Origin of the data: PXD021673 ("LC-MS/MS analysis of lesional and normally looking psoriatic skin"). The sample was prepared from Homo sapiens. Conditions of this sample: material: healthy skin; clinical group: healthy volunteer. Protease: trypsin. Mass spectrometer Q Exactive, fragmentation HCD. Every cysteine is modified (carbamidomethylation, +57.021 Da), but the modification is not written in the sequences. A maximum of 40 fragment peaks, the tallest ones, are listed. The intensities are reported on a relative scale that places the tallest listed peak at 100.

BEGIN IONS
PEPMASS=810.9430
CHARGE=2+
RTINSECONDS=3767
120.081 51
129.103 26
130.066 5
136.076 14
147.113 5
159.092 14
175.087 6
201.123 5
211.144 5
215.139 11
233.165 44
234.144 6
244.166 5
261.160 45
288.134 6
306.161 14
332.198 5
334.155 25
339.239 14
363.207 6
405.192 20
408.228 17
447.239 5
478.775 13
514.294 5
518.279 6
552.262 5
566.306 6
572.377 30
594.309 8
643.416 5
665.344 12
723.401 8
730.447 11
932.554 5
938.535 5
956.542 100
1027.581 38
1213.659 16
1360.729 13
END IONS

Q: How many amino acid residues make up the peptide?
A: The peptide has 14 residues.

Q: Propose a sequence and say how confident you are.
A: FIFWAPESAPLKSK 0.99

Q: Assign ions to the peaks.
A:
mz,ion
147.113,y_1
234.144,y_2
572.377,y_5
643.416,y_6
730.447,y_7
956.542,y_9
478.775,y_9++
1027.581,y_10
514.294,y_10++
1213.659,y_11
1360.729,y_12
261.160,b_2
408.228,b_3
594.309,b_4
665.344,b_5
129.103,y_1-H2O
938.535,y_9-H2O
233.165,a_2
211.144,PL internal
306.161,FW-CO internal
334.155,FW internal
339.239,PLK internal
405.192,FWA internal
447.239,IFW internal
518.279,IFWA internal
120.081,imm(F)
159.092,imm(W)

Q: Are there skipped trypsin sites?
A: Yes; the enzyme missed 1, after K12.

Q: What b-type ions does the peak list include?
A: b2, b3, b4 and b5.